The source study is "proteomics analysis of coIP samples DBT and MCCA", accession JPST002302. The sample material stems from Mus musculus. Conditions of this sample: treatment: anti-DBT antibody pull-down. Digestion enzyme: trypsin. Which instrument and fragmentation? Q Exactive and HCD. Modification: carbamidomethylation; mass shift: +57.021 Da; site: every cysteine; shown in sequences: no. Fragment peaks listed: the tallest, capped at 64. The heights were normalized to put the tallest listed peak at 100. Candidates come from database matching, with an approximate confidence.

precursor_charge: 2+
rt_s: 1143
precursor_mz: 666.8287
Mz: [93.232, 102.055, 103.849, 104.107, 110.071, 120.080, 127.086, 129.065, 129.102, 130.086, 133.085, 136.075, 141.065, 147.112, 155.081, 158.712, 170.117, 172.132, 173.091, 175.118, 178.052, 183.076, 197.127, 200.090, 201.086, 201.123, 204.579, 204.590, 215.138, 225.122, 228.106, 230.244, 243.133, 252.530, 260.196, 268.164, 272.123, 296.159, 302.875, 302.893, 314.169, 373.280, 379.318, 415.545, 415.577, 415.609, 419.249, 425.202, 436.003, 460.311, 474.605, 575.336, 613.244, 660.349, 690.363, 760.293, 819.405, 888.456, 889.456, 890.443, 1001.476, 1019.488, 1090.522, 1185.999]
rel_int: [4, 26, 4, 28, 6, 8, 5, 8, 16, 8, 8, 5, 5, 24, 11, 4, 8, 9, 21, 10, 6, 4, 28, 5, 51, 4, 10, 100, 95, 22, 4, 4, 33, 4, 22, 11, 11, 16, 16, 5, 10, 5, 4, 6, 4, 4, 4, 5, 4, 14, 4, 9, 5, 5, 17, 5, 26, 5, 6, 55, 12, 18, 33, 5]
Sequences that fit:
* ELAEAQ(+0.98)DDSILK 0.99
PTMs: deamidation on Q6 | Chemical formula: C56H93N13O24 | Calculated monoisotopic mass: 1331.6456 Da | Mass error: -2.1 ppm | Source protein: ATP synthase F(0) complex subunit e, mitochondrial (Atp5me, Q06185) | Position in protein: 60-71 | Protein's organism: Mus musculus | Precursor neutral mass: 1331.643 Da | Order not fixed by the main ion series: E1-L2
Fragment annotation: 215.138 a2, 890.443 y8, 201.086 internal-AE, 243.133 b2, 1090.522 y10, 819.405 y7, 102.055 a1, 147.112 y1, 260.196 y2, 225.122 b2-H2O, 173.091 internal-AE-CO, 1019.488 y9, 690.363 y6, 129.102 y1-H2O, 296.159 b3-H2O, 460.311 y4, 1001.476 y9-H2O, 272.123 internal-AEA, 314.169 b3, 575.336 y5, 130.086 y1-NH3, 425.202 b4-H2O, 373.280 y3, 201.123 internal-SI, 183.076 internal-AE-H2O